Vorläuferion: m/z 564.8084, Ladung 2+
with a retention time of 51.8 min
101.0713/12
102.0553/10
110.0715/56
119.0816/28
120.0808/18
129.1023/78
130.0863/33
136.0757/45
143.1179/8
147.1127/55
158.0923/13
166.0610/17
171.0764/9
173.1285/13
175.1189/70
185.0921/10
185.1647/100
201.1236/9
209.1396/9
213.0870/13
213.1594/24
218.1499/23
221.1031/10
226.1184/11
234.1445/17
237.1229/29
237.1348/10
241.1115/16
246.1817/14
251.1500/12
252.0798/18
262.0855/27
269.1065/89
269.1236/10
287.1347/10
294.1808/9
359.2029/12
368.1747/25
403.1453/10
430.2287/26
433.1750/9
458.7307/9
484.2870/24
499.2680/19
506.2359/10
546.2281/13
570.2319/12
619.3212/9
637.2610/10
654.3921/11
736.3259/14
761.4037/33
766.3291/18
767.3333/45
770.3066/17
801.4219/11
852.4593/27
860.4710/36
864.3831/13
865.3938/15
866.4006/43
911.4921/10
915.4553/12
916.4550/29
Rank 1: LVDM[Oxidation]AVHISK
Confidence in the match: high
Mods: oxidation on M4
Error: +1.2 ppm
Matched intensity: 33%
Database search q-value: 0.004
Residues the ladder does not order: L1-V2, A5-V6, H7-I8
Assignments:
ion	m/z
imm H	110.0715
y1-18	129.1023
y1-17	130.0863
y1	147.1127
a2	185.1647
b2	213.1594
y2	234.1445
VDM[Oxidation]A internal	433.1750
y8^2	458.7307
y4	484.2870
y6	654.3921
y7	801.4219
y8-64	852.4593
y8	916.4550

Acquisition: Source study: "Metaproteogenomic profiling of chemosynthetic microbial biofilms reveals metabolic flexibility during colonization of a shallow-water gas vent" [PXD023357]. Recorded for this sample: organism: microbial mat metagenome (Epsilon- and Gammaproteobacteria); material: filamentous microbial biofilm; setting: shallow-water marine gas vent, about 3 m depth; extract: total protein, Laemmli buffer and urea, in-gel trypsin digest; method: label-free nanoLC-MS/MS, C18, Q Exactive HF, data-dependent acquisition. Digestion of the proteins employed trypsin.